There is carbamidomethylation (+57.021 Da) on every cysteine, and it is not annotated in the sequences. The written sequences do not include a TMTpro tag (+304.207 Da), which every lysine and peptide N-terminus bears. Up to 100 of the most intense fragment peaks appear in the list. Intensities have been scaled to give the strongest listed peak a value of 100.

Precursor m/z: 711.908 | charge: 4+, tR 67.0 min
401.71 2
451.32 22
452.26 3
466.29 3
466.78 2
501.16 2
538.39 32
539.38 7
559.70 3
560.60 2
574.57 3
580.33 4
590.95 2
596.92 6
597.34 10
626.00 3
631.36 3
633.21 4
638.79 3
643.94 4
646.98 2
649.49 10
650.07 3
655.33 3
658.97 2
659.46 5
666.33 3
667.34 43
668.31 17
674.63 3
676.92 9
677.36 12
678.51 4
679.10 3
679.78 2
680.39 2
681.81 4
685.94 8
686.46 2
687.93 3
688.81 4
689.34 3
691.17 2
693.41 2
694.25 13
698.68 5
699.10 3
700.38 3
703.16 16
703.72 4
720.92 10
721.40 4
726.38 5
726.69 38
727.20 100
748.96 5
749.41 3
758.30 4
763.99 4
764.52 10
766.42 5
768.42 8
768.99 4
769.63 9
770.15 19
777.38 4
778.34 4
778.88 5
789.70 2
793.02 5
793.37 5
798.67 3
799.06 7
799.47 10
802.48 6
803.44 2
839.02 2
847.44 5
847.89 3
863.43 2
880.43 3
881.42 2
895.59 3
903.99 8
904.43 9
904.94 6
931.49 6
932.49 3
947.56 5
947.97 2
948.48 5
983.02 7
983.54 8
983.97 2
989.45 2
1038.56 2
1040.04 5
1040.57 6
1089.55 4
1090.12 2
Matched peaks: 451.32 is y_1 +K, 538.39 is y_2 +S, 667.34 is y_3 +E, 766.42 is y_4 +V, 880.43 is y_5 +N, 1038.56 is y_7 +SA, 703.16 is b_4, 802.48 is b_5 +V, 931.49 is b_6 +E, 768.42 is b_9++ +DGK, 904.43 is b_12++ +GTL, 983.54 is b_14++ +SA, 649.49 is y_3-H2O, 452.26 is y_1 isotope, 539.38 is y_2 isotope, 668.31 is y_3 isotope, 803.44 is b_5 isotope, 932.49 is b_6 isotope
Match: VAVEVEDGKGTLSANVESK
Certainty: 99%
Mods: only the fixed ones; Molecular formula: C105[13C]21H213N25[15N]6O41; Matched intensity: 29%; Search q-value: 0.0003; Protein: Htaa domain-containing protein (KY5_2269c, A0A291Q726); Position in protein: 322-340; Protein's organism: Streptomyces formicae

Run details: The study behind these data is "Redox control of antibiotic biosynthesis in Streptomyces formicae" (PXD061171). The sample derives from Streptomyces formicae. Sample details: material: whole-cell biomass; medium: SFM agar; time: 5 days growth. Digestion: trypsin. Fragment spectra were generated by CID and measured on Orbitrap Eclipse. Fragment tolerance: 0.5 m/z.